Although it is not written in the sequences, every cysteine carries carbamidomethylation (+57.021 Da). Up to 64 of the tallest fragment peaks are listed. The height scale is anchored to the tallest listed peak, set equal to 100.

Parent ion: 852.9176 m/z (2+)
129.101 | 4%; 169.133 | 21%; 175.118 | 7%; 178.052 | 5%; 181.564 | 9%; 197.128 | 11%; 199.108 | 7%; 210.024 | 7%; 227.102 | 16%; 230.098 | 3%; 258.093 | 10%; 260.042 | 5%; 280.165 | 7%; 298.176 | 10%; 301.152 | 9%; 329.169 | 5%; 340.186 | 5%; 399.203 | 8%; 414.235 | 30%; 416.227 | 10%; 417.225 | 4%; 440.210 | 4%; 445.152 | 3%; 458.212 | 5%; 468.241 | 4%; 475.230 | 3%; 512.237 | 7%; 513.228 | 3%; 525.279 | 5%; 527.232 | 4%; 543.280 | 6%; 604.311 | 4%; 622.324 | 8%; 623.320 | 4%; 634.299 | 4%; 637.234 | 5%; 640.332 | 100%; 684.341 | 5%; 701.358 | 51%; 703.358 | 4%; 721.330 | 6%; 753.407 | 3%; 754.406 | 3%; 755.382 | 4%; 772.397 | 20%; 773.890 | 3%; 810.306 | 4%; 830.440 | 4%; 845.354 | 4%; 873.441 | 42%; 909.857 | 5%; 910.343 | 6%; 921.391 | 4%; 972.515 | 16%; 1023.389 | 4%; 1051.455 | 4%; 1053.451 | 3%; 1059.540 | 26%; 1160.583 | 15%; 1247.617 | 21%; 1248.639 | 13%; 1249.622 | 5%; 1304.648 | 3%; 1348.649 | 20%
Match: CPVTSTSVTAPSTPSGR
Conf.: 0.99
Mods: only the fixed ones
Chemical formula: C69H117N21O27S
Theoretical neutral mass: 1703.8148 Da
Mass error: +3.4 ppm
Matched intensity: 50%
Bond coverage: 12 of 16
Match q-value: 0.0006
Neutral mass: 1703.821 Da
Fragment matches: 701.358: y7, 873.441: y9, 1059.540: y11, 169.133: int(PV-CO), 1247.617: y13, 1348.649: y14, 772.397: y8, 972.515: y10, 1160.583: y12, 197.128: int(PV), 298.176: int(PVT), 416.227: y4, 258.093: b2, 399.203: y4-NH3, 199.108: int(TP), 175.118: y1, 280.165: int(PVT-H2O), 684.341: y7-NH3, 458.212: b4, 329.169: a3, 755.382: y8-NH3, 604.311: y6, 527.232: b5-H2O, 230.098: a2

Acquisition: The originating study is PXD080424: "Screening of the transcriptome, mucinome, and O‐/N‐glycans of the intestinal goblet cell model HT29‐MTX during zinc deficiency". Derived from Homo sapiens. Enzyme: trypsin. Fragmentation: HCD; instrument: Orbitrap Eclipse.